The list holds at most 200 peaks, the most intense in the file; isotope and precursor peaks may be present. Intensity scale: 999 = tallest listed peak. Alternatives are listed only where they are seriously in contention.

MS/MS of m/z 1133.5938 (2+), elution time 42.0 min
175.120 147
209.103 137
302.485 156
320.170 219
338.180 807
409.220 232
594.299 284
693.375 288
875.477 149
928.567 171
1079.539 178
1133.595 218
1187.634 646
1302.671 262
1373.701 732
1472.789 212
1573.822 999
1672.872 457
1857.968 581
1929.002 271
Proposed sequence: SIHAGQVTVADGSDLAAQKLER (prob. 0.90)
Modifications: none; Calculated monoisotopic mass: 2265.1713 Da; Precursor error: +0.8 ppm; Observed mass: 2265.173 Da
Fragment annotation:
- y1, 175.120
- int. HA, 209.103
- b3-H2O, 320.170
- b3, 338.180
- b4, 409.220
- b6, 594.299
- b7, 693.375
- b9-H2O, 875.477
- y8, 928.567
- b11, 1079.539
- precursor++, 1133.595
- y11, 1187.634
- y12, 1302.671
- y13, 1373.701
- y14, 1472.789
- y15, 1573.822
- y16, 1672.872
- y18, 1857.968
- y19, 1929.002

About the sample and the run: The analysed material came from Microbacterium sp. The sample: strain: HG3. The sample was digested using trypsin. The instrument was Q Exactive HF.